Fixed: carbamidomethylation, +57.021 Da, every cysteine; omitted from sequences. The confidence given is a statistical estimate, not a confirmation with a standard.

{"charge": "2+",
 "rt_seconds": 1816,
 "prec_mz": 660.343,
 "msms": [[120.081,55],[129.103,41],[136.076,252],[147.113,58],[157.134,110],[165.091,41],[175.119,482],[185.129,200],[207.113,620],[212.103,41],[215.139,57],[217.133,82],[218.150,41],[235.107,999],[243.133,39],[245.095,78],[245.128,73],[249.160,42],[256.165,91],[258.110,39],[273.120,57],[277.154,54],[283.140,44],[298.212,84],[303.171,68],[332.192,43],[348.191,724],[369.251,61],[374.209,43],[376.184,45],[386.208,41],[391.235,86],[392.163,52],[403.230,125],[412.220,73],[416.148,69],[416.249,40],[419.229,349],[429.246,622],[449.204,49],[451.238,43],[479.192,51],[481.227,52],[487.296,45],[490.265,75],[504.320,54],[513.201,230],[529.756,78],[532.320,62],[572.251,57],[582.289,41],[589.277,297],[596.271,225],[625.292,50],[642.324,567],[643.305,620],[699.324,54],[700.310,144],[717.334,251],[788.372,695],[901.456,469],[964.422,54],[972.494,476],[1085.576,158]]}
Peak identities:
* 235.107 = b2+
* 348.191 = b3+
* 788.372 = y7+
* 429.246 = y4+
* 207.113 = a2+
* 972.494 = y9+
* 901.456 = y8+
* 419.229 = b4+
* 589.277 = y5+
* 136.076 = imm(Y)
* 717.334 = y6+
* 185.129 = int LA
* 1085.576 = y10+
* 700.310 = y6-NH3+
* 157.134 = int LA-CO
* 256.165 = int ALA
* 391.235 = a4+
* 298.212 = int LAL
* 412.220 = y4-NH3+
* 369.251 = int LALA
* 147.113 = y1+
* 572.251 = y5-NH3+
* 277.154 = int YL
* 283.140 = int PNA
* 332.192 = y3+
* 249.160 = int YL-CO
* 212.103 = int PN
* 129.103 = y1-H2O+
* 218.150 = y2+
Candidates, best first: {"AYLALAQCPNAK": 0.99}
Calculated mass: 1318.6704 Da; Protein match: Apolipophorin (PSYICH_LOCUS3168, A0A9P0CET2); Location: 540-551; Organism: Psylliodes chrysocephalus; Neutral mass: 1318.671 Da; Residues the ladder does not order: A1-Y2

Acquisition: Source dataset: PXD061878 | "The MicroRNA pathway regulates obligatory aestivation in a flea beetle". The biological material was derived from Psylliodes chrysocephalus. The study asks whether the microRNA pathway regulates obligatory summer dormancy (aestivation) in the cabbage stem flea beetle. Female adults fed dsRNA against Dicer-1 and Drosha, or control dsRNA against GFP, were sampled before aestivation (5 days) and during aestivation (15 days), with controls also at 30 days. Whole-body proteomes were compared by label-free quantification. Recorded for this sample: material: whole body, adult females (pool of 4). The peptides come from proteins digested with trypsin. Recorded with HCD fragmentation (instrument: Q Exactive).